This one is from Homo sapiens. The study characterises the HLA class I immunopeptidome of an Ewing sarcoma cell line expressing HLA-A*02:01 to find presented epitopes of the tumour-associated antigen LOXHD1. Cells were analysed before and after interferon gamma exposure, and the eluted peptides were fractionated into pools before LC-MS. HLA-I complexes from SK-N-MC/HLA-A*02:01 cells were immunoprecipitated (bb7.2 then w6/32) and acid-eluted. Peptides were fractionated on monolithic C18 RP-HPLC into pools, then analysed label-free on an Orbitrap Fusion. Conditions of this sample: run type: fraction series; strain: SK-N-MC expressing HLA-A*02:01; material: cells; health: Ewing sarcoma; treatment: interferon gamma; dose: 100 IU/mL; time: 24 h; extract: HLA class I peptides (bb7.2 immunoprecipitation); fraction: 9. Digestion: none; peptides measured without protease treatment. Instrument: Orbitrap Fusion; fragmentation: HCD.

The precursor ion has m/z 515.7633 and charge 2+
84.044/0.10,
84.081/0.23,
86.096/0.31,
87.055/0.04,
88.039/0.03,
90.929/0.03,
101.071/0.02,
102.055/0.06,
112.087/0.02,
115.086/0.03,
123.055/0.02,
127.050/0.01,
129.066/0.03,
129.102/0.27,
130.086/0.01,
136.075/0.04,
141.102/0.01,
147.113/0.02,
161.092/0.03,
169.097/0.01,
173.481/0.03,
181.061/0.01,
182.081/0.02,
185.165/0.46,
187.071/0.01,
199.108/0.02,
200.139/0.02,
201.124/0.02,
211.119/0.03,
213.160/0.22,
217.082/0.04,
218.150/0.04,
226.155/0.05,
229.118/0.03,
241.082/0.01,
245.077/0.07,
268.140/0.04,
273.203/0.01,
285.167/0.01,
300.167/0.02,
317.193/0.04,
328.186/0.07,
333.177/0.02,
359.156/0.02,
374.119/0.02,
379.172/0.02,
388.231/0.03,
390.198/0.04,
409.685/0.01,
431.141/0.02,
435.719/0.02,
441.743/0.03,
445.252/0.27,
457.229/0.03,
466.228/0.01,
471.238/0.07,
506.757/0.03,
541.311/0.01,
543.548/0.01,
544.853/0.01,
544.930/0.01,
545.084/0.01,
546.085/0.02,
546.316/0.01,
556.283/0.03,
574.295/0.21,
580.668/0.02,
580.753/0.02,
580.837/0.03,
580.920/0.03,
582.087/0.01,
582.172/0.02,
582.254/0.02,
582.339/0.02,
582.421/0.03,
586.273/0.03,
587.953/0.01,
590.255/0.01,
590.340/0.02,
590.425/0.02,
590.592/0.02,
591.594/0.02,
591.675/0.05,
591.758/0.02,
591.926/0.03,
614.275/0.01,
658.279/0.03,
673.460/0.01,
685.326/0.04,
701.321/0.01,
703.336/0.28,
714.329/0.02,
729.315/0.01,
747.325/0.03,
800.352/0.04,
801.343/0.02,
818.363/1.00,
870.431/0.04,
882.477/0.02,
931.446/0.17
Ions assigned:
y2 +AA 161.09
y3 +R 317.19
y4 +A 388.23
y5 +G 445.25
y6 +E 574.30
y7 +E 703.34
y8 +D 818.36
y8²⁺ 409.69
y9 +L 931.45
y9²⁺ 466.23
b2 +VL 213.16
b3 +D 328.19
b4 +E 457.23
b5 +E 586.27
b7 +GA 714.33
b8 +R 870.43
b8²⁺ 435.72
b9²⁺ +A 471.24
y3-NH3 300.17
y6-H2O 556.28
y7-H2O 685.33
y8-H2O 800.35
y8-NH3 801.34
a2 185.17
precursor-H2O²⁺ 506.76
internal-GA-CO 101.07
internal-GA 129.07
internal-EG 187.07
internal-LD-CO 201.12
internal-DE-CO 217.08
internal-LD 229.12
internal-DE 245.08
internal-GAR 285.17
internal-DEE 374.12
internal-DEEG 431.14
Imm-E-H2O 84.04
Imm-L/I 86.10
Imm-D 88.04
Imm-E 102.06
Imm-R-NH3 112.09
Peptide candidates:
1. VLDEEGARAA (99%)
Mods: none | Theoretical neutral mass: 1029.5091 Da | Bonds covered: 9 of 9 | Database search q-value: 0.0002 | Source protein: Steroid hormone receptor ERR1 (ESRRA, P11474) | Protein positions: 291-300 | Taxon: Homo sapiens | Observed mass: 1029.512 Da | Residues the ladder does not order: none